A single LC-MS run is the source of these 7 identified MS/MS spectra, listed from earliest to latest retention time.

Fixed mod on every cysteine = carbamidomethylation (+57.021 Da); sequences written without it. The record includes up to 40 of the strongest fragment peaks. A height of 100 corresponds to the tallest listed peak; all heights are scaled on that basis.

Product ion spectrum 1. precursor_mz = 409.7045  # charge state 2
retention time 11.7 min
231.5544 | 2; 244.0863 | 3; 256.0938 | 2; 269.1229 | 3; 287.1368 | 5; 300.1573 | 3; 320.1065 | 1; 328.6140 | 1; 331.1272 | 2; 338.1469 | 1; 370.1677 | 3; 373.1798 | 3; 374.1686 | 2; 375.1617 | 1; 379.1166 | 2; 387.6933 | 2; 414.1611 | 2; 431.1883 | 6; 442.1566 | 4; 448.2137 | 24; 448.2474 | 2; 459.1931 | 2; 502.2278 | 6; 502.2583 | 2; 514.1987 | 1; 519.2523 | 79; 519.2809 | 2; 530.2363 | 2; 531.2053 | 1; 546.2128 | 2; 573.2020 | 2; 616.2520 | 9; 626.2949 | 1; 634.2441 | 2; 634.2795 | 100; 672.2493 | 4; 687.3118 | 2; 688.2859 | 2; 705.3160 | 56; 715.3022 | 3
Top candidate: LADAGSER
Confidence: 99%
Mods: none; Theoretical neutral mass: 817.3930 Da; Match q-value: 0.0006; Source protein: Cell shape-determining protein MreC (mreC, B8H610); Precursor neutral mass: 817.394 Da
Fragment annotation:
y2-NH3: 287.1368
b3: 300.1573
int. DAGS: 331.1272
y3-H2O: 373.1798
y3-NH3: 374.1686
y4-NH3: 431.1883
y4: 448.2137
y5-NH3: 502.2278
y5: 519.2523
y6: 634.2795
y7-H2O: 687.3118
y7-NH3: 688.2859
y7: 705.3160

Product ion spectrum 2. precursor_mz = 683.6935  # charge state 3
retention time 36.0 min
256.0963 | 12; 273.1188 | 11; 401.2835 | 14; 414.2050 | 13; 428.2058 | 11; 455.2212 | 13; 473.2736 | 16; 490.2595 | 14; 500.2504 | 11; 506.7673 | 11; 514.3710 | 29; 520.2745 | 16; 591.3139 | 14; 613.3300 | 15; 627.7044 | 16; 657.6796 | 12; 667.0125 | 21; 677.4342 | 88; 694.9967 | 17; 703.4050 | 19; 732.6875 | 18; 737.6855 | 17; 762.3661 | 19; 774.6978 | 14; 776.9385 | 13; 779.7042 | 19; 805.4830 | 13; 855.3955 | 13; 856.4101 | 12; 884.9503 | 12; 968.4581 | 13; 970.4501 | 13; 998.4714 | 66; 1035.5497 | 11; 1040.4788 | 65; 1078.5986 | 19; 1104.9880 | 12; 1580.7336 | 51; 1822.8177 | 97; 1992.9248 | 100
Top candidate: ESAAKNGEALDGTQYILIR
Confidence: 90%
Mods: none; Theoretical neutral mass: 2048.0538 Da; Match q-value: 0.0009; Source protein: Large ribosomal subunit protein bL9 (rplI, B8GVN4); Precursor neutral mass: 2048.059 Da
Fragment annotation:
y3: 401.2835
y8-H2O^2: 473.2736
y4: 514.3710
y5: 677.4342
y6: 805.4830
y9: 1078.5986

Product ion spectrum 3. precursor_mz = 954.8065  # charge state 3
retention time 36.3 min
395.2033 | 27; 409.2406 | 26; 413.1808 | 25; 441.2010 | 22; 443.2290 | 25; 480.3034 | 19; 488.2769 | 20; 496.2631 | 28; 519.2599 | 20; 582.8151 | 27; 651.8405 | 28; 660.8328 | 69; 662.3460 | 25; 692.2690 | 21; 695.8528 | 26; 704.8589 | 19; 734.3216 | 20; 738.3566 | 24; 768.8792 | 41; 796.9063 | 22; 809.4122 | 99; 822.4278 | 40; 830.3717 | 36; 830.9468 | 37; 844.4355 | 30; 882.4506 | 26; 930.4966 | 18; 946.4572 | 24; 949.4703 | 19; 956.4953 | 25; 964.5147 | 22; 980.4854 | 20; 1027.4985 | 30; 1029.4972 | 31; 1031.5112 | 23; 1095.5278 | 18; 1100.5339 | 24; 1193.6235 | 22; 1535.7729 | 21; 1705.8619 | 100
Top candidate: EYVGHGHTVIVQSGAGLGAGYADDVYVK
Confidence: 90%
Mods: none; Theoretical neutral mass: 2861.3984 Da; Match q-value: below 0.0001; Source protein: Alanine dehydrogenase (CCNA_03689, A0A0H3CC84); Precursor neutral mass: 2861.398 Da
Fragment annotation:
int. GHTV: 395.2033
y3: 409.2406
b8^2: 441.2010
b12-H2O^2: 651.8405
b12^2: 660.8328
b13-NH3^2: 695.8528
y6: 738.3566
b16^2: 796.9063
y7: 809.4122
b17-H2O^2: 844.4355
b21^2: 1027.4985
y9: 1029.4972
y10: 1100.5339
b15: 1535.7729
b17: 1705.8619

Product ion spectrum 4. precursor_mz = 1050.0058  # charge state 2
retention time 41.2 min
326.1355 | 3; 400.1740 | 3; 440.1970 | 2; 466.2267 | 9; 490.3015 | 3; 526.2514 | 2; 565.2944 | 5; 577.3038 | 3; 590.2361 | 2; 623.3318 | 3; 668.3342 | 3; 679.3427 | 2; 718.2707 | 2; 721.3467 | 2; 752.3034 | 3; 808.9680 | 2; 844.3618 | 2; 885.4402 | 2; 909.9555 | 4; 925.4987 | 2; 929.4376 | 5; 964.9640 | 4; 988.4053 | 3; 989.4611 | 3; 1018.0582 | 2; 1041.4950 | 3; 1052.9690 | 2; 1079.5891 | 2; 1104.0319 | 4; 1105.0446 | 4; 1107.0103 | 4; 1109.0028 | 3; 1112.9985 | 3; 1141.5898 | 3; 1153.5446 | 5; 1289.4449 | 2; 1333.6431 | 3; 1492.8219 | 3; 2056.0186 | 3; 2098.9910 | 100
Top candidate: LGGGDELDSNLVYSNVFGDK
Confidence: 90%
Mods: none; Theoretical neutral mass: 2097.9855 Da; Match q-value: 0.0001; Source protein: TonB-dependent receptor (CCNA_01047, A0A0H3C715); Precursor neutral mass: 2097.997 Da
Fragment annotation:
y4: 466.2267
y5: 565.2944
y6: 679.3427
b9: 844.3618
y8: 929.4376
y18^2: 964.9640
p-NH3^2: 1041.4950
y10: 1141.5898
b12-NH3: 1153.5446
b13: 1333.6431
p: 2098.9910

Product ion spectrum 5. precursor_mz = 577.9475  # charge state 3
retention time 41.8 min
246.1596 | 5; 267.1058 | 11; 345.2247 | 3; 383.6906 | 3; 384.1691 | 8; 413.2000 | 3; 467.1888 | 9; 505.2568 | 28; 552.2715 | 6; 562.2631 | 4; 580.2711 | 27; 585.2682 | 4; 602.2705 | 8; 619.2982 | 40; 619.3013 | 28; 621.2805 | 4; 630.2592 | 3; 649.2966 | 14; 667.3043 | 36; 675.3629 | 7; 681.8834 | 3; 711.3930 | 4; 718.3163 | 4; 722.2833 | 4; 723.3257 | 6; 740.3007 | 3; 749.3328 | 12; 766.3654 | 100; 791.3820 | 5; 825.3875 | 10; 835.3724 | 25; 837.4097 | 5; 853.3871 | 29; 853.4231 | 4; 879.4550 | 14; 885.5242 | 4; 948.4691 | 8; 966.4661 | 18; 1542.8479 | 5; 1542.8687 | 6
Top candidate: EHAELSWIFNCVAR
Confidence: 99%
Mods: only the fixed ones; Theoretical neutral mass: 1730.8199 Da; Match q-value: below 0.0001; Source protein: Tryptophan--tRNA ligase (trpS, Q9AC05); Precursor neutral mass: 1730.821 Da
Fragment annotation:
y2: 246.1596
b2: 267.1058
y3: 345.2247
y6^2: 383.6906
b4: 467.1888
y4: 505.2568
b5-H2O: 562.2631
b5: 580.2711
y5-NH3: 602.2705
y5: 619.2982
b6-H2O: 649.2966
b6: 667.3043
y6-NH3: 749.3328
y6: 766.3654
a7: 825.3875
b7-H2O: 835.3724
b7: 853.3871
y7: 879.4550
b8-H2O: 948.4691
b8: 966.4661

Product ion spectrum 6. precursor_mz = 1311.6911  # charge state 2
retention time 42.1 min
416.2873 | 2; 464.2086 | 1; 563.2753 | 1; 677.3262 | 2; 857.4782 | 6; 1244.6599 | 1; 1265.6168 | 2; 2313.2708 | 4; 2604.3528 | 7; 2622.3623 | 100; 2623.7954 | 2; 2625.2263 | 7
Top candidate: QTAYVNPYTGAVLGTTQPGGVMGVIK
Confidence: 90%
Mods: none; Theoretical neutral mass: 2621.3523 Da; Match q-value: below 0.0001; Source protein: PiuB-related membrane protein (CCNA_03616, A0A0H3CDU1); Precursor neutral mass: 2621.368 Da
Fragment annotation:
y4: 416.2873
b4: 464.2086
b5: 563.2753
b6: 677.3262
y9: 857.4782
y13: 1244.6599
b12: 1265.6168

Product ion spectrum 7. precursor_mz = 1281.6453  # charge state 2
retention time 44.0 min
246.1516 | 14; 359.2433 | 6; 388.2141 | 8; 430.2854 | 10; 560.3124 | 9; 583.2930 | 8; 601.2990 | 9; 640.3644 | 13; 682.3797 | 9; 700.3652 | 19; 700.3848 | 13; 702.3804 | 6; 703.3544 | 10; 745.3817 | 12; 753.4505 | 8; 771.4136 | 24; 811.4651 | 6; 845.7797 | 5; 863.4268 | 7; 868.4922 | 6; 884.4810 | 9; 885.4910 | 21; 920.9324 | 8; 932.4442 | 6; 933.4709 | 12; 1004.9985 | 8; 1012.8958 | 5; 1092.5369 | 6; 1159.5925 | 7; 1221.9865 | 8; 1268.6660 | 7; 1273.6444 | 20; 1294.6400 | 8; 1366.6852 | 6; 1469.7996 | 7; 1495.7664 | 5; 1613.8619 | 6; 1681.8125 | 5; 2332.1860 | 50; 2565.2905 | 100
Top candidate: VMPTTAVAIGQGAASLYADDAEALAR
Confidence: 90%
Mods: none; Theoretical neutral mass: 2561.2796 Da; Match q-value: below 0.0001; Source protein: Pyrroline-5-carboxylate reductase (proC, A0A0H3C3Y5); Precursor neutral mass: 2561.276 Da
Fragment annotation:
y2: 246.1516
y3: 359.2433
y4: 430.2854
b6-H2O: 583.2930
b6: 601.2990
b7: 700.3652
y7: 745.3817
b8: 771.4136
b9: 884.4810
b14: 1268.6660
y12: 1294.6400
b17-H2O: 1613.8619
y24: 2332.1860

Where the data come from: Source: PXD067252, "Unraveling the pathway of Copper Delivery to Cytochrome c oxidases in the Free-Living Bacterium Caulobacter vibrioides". The sample analysed here came from Caulobacter vibrioides NA1000. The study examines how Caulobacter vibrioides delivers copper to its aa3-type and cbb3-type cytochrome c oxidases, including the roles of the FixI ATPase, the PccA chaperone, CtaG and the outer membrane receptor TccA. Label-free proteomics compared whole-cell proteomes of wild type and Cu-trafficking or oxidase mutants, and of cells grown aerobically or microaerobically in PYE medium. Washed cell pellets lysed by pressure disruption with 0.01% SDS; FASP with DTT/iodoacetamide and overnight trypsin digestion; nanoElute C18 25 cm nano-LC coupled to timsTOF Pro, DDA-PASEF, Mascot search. Sample conditions: strain: NA1000; material: whole cells. The proteins underwent trypsin digestion. Instrument: timsTOF Pro.